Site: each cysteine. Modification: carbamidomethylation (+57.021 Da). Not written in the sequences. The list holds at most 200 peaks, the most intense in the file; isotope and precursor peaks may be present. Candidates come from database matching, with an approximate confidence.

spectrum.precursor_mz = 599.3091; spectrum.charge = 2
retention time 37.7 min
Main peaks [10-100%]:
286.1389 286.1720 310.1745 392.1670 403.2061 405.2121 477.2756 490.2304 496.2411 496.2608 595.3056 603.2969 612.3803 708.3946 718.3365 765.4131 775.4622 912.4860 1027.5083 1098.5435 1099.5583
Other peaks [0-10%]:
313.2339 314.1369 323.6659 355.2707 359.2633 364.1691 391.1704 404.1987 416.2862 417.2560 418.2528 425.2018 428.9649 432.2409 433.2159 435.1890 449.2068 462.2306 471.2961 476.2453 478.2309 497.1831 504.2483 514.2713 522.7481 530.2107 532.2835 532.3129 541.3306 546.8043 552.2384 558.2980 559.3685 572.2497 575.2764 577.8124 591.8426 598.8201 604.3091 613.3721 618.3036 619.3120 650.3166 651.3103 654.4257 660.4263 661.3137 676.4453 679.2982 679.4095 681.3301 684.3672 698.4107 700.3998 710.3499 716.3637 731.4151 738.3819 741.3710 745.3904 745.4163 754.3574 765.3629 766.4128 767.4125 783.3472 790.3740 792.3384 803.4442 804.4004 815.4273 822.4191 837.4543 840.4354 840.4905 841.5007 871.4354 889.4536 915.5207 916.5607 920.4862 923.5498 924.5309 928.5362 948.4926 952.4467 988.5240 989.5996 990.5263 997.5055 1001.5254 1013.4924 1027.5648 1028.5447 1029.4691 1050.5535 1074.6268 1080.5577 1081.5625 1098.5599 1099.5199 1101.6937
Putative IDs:
1) VADFGLVADYK (prob. 0.99)
Calculated mass: 1196.6077 Da
Error: -3.4 ppm
Bond coverage: 9 of 10
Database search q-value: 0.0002
Protein: Electron transfer flavoprotein subunit alpha (CCNA_00763, A0A0H3C7R1)
Neutral mass: 1196.604 Da
Fragment matches: 310.17 y2, 425.20 y3, 496.24 y4, 595.31 y5, 708.39 y6, 765.41 y7, 912.49 y8, 1027.51 y9, 1098.54 y10, 286.14 b3, 433.22 b4, 490.23 b5, 478.23 y4-H2O, 684.37 b7-H2O, 405.21 a4, 462.23 a5, 766.41 y7 M+1

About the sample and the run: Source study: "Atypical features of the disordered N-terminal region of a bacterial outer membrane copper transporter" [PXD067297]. Biological source: Caulobacter vibrioides NA1000. Recorded for this sample: strain: NA1000; medium: PYE. The protease here was trypsin. Recorded on timsTOF Pro.